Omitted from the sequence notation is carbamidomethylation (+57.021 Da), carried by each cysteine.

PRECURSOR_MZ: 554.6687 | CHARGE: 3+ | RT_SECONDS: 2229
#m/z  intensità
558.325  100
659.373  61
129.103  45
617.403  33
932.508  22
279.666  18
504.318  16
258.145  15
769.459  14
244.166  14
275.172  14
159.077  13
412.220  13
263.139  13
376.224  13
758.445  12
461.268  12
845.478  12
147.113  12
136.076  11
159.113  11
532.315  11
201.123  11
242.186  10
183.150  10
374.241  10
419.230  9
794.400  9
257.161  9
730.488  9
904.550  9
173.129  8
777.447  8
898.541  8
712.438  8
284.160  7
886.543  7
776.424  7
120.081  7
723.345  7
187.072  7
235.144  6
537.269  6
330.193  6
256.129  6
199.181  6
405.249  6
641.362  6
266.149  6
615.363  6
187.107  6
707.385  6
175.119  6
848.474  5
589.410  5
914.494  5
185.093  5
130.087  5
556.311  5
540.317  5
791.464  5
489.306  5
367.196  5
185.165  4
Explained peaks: y1-H2O at 129.103; y1-NH3 at 130.087; immonium Y at 136.076; y1 at 147.113; int SV-CO at 159.113; int IS-CO at 173.129; int PS at 185.093; int SV at 187.107; int IS at 201.123; int YV-CO at 235.144; b2 at 242.186; y2-H2O at 257.161; y2-NH3 at 258.145; int YV at 263.139; int PSV-H2O at 266.149; y2 at 275.172; y5++ at 279.666; int PSV at 284.160; y6++ at 330.193; y3 at 374.241; int YVI at 376.224; b3 at 405.249; int PSVQ at 412.220; y4 at 461.268; int YVII at 489.306; b4 at 504.318; y5-H2O at 540.317; y5 at 558.325; a5 at 589.410; b5 at 617.403; y6-H2O at 641.362; y6 at 659.373; b6 at 730.488; y7 at 758.445; y8 at 845.478; b8-H2O at 886.543; b8 at 904.550; y9-H2O at 914.494; y9 at 932.508
Peptide candidates:
- LKYVIISSVTPSVQK [near certain, 99%]
Modifications: none
Error: +4.8 ppm
Bonds covered: 13 of 14
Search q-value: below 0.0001
From protein: Type VI secretion system tube protein Hcp (hcp, A0A106IEA9)

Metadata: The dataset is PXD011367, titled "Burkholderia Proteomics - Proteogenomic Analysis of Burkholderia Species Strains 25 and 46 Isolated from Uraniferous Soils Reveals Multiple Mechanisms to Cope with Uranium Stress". This one is from Burkholderia sp. H5.7(2011). The sample: strain: SRS-46; genome: SAMN08567954; material: cells; treatment: untreated (no uranium); dose: 0 µM uranium; time: 1 day; medium: 4 M medium with 0.04% yeast extract. Digestion enzyme: trypsin. These spectra were measured on Q Exactive.